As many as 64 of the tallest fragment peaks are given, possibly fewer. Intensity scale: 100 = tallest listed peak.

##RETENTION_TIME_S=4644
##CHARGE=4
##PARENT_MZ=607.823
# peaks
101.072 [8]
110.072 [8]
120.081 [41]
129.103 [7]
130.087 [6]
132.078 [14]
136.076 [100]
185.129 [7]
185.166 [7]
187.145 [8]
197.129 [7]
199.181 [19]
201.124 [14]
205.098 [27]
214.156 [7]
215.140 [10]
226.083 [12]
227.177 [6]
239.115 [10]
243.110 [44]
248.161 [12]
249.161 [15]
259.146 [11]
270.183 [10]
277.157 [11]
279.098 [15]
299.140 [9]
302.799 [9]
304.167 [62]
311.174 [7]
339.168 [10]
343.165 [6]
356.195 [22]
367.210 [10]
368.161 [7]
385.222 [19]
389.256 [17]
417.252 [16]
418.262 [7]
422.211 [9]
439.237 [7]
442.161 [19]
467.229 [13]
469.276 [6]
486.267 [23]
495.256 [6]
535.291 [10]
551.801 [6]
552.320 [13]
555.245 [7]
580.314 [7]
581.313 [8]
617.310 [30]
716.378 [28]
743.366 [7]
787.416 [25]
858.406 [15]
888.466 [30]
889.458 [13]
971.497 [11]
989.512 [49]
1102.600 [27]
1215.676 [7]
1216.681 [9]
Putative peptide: FGVIYYDINQIITTAVMTHTK, probability 99%
Molecular formula: C112H174N26O32S
Matched intensity: 82%
Precursor neutral mass: 2427.263 Da
What each peak is: 101.072 immonium Q, 110.072 immonium H, 120.081 immonium F, 129.103 y1-H2O, 130.087 y1-NH3, 136.076 immonium Y, 187.145 int. IT-CO, 197.129 int. IT-H2O, 199.181 int. II-CO, 205.098 b2, 215.140 int. IT, 227.177 int. II, 239.115 int. TH, 243.110 int. NQ, 248.161 y2, 249.161 int. IY-CO, 270.183 int. GVI, 277.157 int. IY, 279.098 int. YD, 304.167 b3, 343.165 int. DIN, 356.195 int. INQ, 367.210 y3-H2O, 385.222 y3, 389.256 a4, 417.252 b4, 442.161 int. YYD, 469.276 int. INQI, 486.267 y4, 495.256 y9 2+, 551.801 y10 2+, 552.320 a5, 555.245 int. IYYD, 580.314 b5, 617.310 y5, 716.378 y6, 787.416 y7, 858.406 b7, 888.466 y8, 971.497 b8, 989.512 y9, 1102.600 y10, 1215.676 y11, 1216.681 y11 13C

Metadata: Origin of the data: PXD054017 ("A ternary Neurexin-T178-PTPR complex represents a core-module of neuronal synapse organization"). Organisms in this study: Mus musculus and Rattus norvegicus. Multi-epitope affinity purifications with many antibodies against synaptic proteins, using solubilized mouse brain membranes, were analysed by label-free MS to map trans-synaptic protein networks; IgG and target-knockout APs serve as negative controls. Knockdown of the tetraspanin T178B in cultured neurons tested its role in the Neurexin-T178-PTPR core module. Proteolysis was carried out with trypsin. Fragmentation type: HCD.